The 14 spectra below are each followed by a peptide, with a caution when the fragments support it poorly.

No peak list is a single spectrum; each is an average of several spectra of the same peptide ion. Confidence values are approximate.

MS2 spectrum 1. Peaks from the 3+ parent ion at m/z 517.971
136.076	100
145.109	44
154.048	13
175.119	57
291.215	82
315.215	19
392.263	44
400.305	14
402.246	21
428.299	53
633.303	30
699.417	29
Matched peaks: 136.076: immonium Y; 291.215: y1; 428.299: b3; 145.109: cleaved tag; 392.263: y2; 699.417: b6; 315.215: b2; 400.305: a3
Putative IDs:
  [iTRAQ4plex]-VALVGDAAGYVTK[iTRAQ4plex] (high)

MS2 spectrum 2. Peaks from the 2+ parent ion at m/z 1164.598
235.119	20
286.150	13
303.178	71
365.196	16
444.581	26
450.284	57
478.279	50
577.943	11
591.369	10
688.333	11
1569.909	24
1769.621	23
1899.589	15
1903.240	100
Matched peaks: 303.178: y2; 450.284: a3; 478.279: b3; 235.119: internal PH; 365.196: b2; 286.150: y2-NH3; 688.333: y6; 591.369: b4
Putative IDs:
  [iTRAQ4plex]-YGLLC[Carbamidomethyl]GSDGLPHLIVNGDQR (high)

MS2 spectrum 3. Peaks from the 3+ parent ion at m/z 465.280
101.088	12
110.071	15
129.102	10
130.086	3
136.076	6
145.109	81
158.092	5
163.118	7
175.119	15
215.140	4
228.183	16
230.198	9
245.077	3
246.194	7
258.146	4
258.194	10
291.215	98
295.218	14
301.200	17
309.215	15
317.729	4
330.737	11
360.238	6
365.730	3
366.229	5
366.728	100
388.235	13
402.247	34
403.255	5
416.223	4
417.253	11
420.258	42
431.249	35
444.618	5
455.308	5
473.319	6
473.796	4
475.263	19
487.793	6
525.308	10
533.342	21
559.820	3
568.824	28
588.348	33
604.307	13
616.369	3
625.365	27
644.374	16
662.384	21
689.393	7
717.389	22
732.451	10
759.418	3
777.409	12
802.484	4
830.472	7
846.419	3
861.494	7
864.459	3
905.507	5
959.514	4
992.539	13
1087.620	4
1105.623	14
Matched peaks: 366.728: b4^2+; 291.215: y1; 145.109: cleaved tag; 420.258: y2; 431.249: b5^2+; 402.247: y2-H2O; 568.824: y7^2+; 662.384: y4; 533.342: y3; 475.263: internal SK[iTRAQ4plex]D; 644.374: y4-H2O; 309.215: b3^2+; 388.235: internal K[iTRAQ4plex]D; 604.307: internal SK[iTRAQ4plex]DE; 777.409: y5; 525.308: y6^2+; 732.451: b4; 258.194: b1; 230.198: a1; 861.494: b5; 360.238: internal SK[iTRAQ4plex]; 487.793: b6^2+; 403.255: y2-H2O 13C; 559.820: y7-H2O^2+; 245.077: internal DE
Putative IDs:
  [iTRAQ4plex]-LSK[iTRAQ4plex]DEIEK[iTRAQ4plex] (very high)

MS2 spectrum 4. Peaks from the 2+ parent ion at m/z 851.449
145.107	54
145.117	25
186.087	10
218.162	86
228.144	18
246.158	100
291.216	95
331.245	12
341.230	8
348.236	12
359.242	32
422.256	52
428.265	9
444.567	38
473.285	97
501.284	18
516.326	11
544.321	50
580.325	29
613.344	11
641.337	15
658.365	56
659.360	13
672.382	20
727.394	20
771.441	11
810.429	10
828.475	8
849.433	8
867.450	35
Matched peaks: 246.158: b1; 473.285: b3; 291.216: y1; 218.162: a1; 658.365: b5; 145.107: cleaved tag; 422.256: y2; 544.321: b4; 867.450: y7-CH4SO; 359.242: b2; 580.325: y4; 727.394: y5; 641.337: b5-NH3; 659.360: b5 13C; 331.245: a2; 516.326: a4; 186.087: internal NA; 810.429: y6-CH4SO; 341.230: b2-H2O; 828.475: b7
Putative IDs:
  [iTRAQ4plex]-TINANIGM[Oxidation]FGTMK[iTRAQ4plex] (very high)

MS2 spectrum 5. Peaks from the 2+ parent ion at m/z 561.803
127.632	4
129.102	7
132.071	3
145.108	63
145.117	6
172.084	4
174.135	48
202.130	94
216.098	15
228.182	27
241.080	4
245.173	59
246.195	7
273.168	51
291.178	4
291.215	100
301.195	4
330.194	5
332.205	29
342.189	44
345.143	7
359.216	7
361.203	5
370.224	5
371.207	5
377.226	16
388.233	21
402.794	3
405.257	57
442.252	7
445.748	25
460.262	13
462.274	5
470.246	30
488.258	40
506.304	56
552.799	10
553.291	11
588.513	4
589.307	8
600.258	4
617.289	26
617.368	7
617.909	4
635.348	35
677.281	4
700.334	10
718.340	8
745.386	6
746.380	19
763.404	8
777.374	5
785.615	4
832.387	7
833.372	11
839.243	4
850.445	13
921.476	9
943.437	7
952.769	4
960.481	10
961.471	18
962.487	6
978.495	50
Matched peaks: 291.215: y1; 202.130: b1; 145.108: cleaved tag; 245.173: a2; 405.257: y2; 506.304: y3; 273.168: b2; 174.135: a1; 342.189: b3-H2O; 488.258: b4; 635.348: y4; 470.246: b4-H2O; 332.205: a3; 388.233: y2-NH3; 746.380: y5-NH3; 216.098: internal SQ; 850.445: y6; 460.262: a4; 553.291: prec-NH3^2+; 700.334: b6-H2O; 552.799: prec-H2O^2+; 921.476: y7; 718.340: b6; 763.404: y5; 832.387: b7; 345.143: internal SQE
Putative IDs:
  [iTRAQ4plex]-GASQETNK[iTRAQ4plex] (very high)

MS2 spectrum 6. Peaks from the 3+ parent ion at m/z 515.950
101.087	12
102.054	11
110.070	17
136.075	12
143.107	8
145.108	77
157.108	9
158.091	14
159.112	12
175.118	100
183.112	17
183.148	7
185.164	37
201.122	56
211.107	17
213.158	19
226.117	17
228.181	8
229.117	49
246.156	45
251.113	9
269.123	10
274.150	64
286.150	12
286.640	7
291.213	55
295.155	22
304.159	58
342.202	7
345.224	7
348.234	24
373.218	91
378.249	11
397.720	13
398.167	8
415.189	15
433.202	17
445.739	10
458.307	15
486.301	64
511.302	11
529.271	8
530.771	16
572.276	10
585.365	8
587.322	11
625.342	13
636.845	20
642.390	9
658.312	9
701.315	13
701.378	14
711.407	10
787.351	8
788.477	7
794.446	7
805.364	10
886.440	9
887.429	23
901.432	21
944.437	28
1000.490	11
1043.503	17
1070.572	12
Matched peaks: 175.118: y1; 373.218: b2; 145.108: cleaved tag; 486.301: b3; 274.150: b1; 304.159: y2; 201.122: internal VE-CO; 229.117: internal VE; 246.156: a1; 185.164: internal VI-CO; 944.437: y8-NH3; 295.155: y4^2+; 636.845: y11^2+; 213.158: internal VI; 433.202: y3; 211.107: internal VE-H2O; 1043.503: y9-NH3; 530.771: y9^2+; 415.189: y3-H2O; 458.307: a3; 158.091: y1-NH3; 701.315: y5-NH3; 286.150: y2-H2O; 102.054: immonium E; 572.276: y4-NH3; 711.407: b6-H2O; 642.390: b5; 886.440: y7-H2O; 157.108: y1-H2O; 585.365: b4; 286.640: y4-NH3^2+; 345.224: a2
Putative IDs:
  [iTRAQ4plex]-EVIVGSVEREER (very high)

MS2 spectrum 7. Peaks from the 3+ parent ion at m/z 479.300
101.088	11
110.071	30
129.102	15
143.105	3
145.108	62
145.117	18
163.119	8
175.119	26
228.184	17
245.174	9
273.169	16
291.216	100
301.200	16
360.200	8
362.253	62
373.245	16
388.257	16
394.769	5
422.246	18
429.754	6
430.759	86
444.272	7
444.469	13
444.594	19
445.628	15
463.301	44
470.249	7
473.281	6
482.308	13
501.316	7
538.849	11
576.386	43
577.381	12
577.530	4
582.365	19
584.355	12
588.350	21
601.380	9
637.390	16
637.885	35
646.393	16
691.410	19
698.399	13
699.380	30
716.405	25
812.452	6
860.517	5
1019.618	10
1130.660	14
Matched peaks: 291.216: y1; 430.759: b5^2+; 145.108: cleaved tag; 362.253: y2; 463.301: y3; 576.386: y4; 588.350: internal SLK[iTRAQ4plex]D; 691.410: y5; 582.365: y8^2+; 422.246: b5-NH3^2+; 273.169: b1; 373.245: b4^2+; 482.308: y6^2+; 577.381: y4 13C; 538.849: y7^2+; 245.174: a1; 360.200: b2; 501.316: internal LK[iTRAQ4plex]D; 473.281: b3; 860.517: b5
Putative IDs:
  [iTRAQ4plex]-QSLK[iTRAQ4plex]DLTAK[iTRAQ4plex] (very high)

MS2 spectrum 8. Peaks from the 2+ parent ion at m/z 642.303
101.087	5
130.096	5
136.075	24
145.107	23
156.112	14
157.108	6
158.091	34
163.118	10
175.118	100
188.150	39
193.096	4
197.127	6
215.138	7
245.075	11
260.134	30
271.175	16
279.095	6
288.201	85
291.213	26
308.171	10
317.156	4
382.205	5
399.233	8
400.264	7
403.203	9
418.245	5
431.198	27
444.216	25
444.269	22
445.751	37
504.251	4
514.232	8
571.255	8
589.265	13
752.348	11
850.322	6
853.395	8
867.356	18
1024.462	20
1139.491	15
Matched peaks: 175.118: y1; 288.201: y2; 158.091: y1-NH3; 260.134: b1; 431.198: b3; 136.075: immonium Y; 145.107: cleaved tag; 1024.462: y9; 867.356: b7; 271.175: y2-NH3; 589.265: b5; 245.075: internal DE; 403.203: a3; 514.232: b4-H2O; 571.255: b5-H2O; 853.395: y7; 399.233: y3-H2O; 850.322: b7-NH3; 279.095: internal YD; 157.108: y1-H2O; 317.156: b2
Putative IDs:
  [iTRAQ4plex]-N[Deamidated]GNTGYDEIR (very high)

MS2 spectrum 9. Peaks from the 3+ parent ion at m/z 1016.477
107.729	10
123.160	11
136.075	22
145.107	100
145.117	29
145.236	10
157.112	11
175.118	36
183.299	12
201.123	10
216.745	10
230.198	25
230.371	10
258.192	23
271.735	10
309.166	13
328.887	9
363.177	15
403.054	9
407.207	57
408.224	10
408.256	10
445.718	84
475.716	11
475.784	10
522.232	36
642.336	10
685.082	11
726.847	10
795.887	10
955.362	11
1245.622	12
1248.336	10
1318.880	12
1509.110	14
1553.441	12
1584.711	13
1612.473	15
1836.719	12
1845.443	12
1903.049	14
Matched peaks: 145.107: cleaved tag; 407.207: y3; 522.232: y4; 175.118: y1; 230.198: a1; 258.192: b1; 136.075: immonium Y; 1245.622: b10
Putative IDs:
  [iTRAQ4plex]-LPDSFRPSSNPGTGDFEVTYVDDTMR (low)

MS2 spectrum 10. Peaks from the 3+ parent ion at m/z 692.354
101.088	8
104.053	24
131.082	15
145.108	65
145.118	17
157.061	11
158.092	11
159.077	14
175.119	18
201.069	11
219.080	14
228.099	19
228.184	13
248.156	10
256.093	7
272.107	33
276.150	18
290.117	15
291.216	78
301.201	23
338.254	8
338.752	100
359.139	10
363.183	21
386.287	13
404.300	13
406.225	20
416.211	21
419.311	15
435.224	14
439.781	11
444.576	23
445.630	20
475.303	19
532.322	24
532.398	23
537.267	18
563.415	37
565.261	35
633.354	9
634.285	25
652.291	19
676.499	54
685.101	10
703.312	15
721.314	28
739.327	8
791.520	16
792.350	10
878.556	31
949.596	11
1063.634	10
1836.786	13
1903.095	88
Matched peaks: 338.752: y3^2+; 291.216: y1; 145.108: cleaved tag; 676.499: y3; 563.415: y2; 565.261: b4; 272.107: internal SAM-H2O; 878.556: y5; 721.314: b6-H2O; 634.285: b5-H2O; 104.053: immonium M; 532.322: y7^2+; 416.211: b3-H2O; 363.183: b2; 406.225: a3; 652.291: b5; 475.303: y6^2+; 537.267: a4; 276.150: b1; 791.520: y4; 131.082: internal SA-CO; 290.117: internal SAM; 159.077: internal SA; 219.080: internal MS; 386.287: internal LK[iTRAQ4plex]; 949.596: y6; 201.069: internal MS-H2O; 439.781: y5^2+; 248.156: a1; 1063.634: y7; 792.350: b7-H2O; 633.354: y9^2+; 739.327: b6
Putative IDs:
  [iTRAQ4plex]-MSAMSSASDNASDLK[iTRAQ4plex]K[iTRAQ4plex] (very high)

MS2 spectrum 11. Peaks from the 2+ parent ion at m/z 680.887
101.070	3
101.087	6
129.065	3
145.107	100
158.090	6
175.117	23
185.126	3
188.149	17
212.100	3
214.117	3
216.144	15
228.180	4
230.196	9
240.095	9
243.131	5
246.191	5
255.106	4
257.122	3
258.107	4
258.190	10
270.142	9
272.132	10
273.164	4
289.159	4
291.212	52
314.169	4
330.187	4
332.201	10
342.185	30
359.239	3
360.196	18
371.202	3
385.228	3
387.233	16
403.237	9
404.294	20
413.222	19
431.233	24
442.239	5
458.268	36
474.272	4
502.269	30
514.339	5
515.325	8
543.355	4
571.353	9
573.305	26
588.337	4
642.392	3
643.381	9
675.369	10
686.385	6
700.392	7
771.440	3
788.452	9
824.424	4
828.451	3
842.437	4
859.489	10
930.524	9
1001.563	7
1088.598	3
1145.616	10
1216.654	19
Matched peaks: 145.107: cleaved tag; 342.185: b3-H2O; 502.269: b5; 573.305: b6; 431.233: b4; 175.117: y1; 413.222: b4-H2O; 360.196: b3; 188.149: a1; 216.144: b1; 272.132: y2-NH3; 859.489: y8; 332.201: a3; 1145.616: y12; 675.369: y6; 788.452: y7; 930.524: y9; 403.237: a4; 1001.563: y10; 686.385: b7; 158.090: y1-NH3; 842.437: b9-H2O; 588.337: y5; 474.272: a5; 289.159: y2; 273.164: b2; 214.117: internal VN; 371.202: y3-NH3; 1088.598: y11; 185.126: internal AL
Putative IDs:
  [iTRAQ4plex]-AGSAAALSSLVNR (very high)

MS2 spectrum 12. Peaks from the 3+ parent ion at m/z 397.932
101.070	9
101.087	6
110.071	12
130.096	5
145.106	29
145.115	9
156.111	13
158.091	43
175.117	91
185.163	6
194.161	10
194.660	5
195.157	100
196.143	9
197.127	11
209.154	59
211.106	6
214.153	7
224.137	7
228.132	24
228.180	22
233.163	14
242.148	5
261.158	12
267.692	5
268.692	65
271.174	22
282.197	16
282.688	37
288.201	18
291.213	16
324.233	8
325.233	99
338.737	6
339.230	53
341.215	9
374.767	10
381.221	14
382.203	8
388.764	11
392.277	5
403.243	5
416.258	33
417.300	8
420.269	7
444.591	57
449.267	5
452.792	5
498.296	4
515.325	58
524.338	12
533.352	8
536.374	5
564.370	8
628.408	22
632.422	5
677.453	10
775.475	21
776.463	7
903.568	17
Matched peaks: 175.117: y1; 209.154: b1^2+; 515.325: y4; 339.230: b3^2+; 158.091: y1-NH3; 282.688: b2^2+; 416.258: y3; 145.106: cleaved tag; 228.132: internal VQ; 271.174: y2-NH3; 628.408: y5; 775.475: y6; 288.201: y2; 233.163: internal FL-CO; 261.158: internal FL; 388.764: b4^2+; 677.453: b3; 341.215: internal LVQ; 101.070: immonium Q; 417.300: b1; 564.370: b2; 214.153: internal QL-CO; 242.148: internal QL; 536.374: a2; 452.792: b5^2+; 498.296: y4-NH3
Putative IDs:
  [iTRAQ4plex]-K[iTRAQ4plex]FLVQLR (very high)

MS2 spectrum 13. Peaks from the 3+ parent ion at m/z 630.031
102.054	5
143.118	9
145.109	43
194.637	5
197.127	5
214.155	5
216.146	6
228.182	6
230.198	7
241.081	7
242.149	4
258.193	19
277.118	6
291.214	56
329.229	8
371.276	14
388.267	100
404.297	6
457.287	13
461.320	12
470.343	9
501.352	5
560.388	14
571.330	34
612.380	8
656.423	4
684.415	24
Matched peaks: 388.267: y2; 291.214: y1; 145.109: cleaved tag; 571.330: b4; 684.415: b5; 457.287: b3; 329.229: b2; 612.380: y4-NH3; 216.146: b1; 277.118: internal FE; 214.155: internal IQ-CO; 501.352: y3; 102.054: immonium E; 194.637: y2^2+; 242.149: internal IQ; 656.423: a5
Putative IDs:
  [iTRAQ4plex]-AIQNLFEEGIQLPK[iTRAQ4plex] (very high)

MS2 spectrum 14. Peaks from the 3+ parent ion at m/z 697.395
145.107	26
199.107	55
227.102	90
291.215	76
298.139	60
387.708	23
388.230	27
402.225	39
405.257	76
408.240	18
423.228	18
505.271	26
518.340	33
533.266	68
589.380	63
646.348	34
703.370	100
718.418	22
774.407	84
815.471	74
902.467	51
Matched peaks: 703.370: b5; 227.102: internal PE; 774.407: b6; 405.257: y2; 291.215: y1; 815.471: y6; 533.266: b3; 589.380: y4; 298.139: internal PEA; 199.107: internal PE-CO; 902.467: b8; 402.225: b2; 646.348: b4; 518.340: y3; 388.230: y2-NH3; 505.271: a3; 145.107: cleaved tag; 718.418: y5; 408.240: y6^2+
Putative IDs:
  [iTRAQ4plex]-WAMLGAAGFIIPEALNK[iTRAQ4plex] (very high)

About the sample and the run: The sample derives from Arabidopsis thaliana. Fragmented by HCD.